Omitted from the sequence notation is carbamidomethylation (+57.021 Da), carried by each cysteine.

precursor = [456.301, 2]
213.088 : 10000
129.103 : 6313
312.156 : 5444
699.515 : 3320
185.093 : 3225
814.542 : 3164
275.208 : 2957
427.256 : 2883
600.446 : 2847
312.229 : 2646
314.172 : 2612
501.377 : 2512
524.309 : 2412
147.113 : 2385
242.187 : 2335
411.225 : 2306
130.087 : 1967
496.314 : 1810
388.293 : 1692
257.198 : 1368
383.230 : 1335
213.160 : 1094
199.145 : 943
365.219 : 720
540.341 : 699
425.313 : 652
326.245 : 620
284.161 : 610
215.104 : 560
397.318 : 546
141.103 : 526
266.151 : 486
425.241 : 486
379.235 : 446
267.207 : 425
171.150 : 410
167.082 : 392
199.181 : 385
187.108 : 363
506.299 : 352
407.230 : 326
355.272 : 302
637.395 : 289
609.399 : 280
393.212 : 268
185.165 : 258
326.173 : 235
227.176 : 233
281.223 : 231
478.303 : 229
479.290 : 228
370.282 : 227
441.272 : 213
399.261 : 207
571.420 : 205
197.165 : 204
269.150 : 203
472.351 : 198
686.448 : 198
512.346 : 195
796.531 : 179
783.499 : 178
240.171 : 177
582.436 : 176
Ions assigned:
147.113 → y1 +K
275.208 → y2 +K
388.293 → y3 +I
501.377 → y4 +L
600.446 → y5 +V
699.515 → y6 +V
814.542 → y7 +D
213.088 → b2 +PD
312.156 → b3 +V
411.225 → b4 +V
524.309 → b5 +L
637.395 → b6 +I
129.103 → y1-H2O
130.087 → y1-NH3
257.198 → y2-H2O
370.282 → y3-H2O
796.531 → y7-H2O
399.261 → y7-NH3++
393.212 → b4-H2O
506.299 → b5-H2O
185.093 → a2
284.161 → a3
383.230 → a4
496.314 → a5
609.399 → a6
171.150 → internal-VV-CO
185.165 → internal-VL-CO
187.108 → internal-DV-CO
199.145 → internal-VV
199.181 → internal-LI-CO
213.160 → internal-VL
215.104 → internal-DV
227.176 → internal-LI
242.187 → internal-IK
312.229 → internal-VVL
314.172 → internal-DVV
326.245 → internal-VLI
355.272 → internal-LIK
425.313 → internal-VVLI
427.256 → internal-DVVL
Proposed peptides:
* PDVVLIKK	highly likely, 85%
* PDVVLLKK	less likely, 15%
Mods: none; Intensity explained: 90%; Bond coverage: 7 of 7; Neutral mass: 910.587 Da; Residues the ladder does not order: none

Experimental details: The origin of the sample is Homo sapiens. Which fragmentation method? HCD.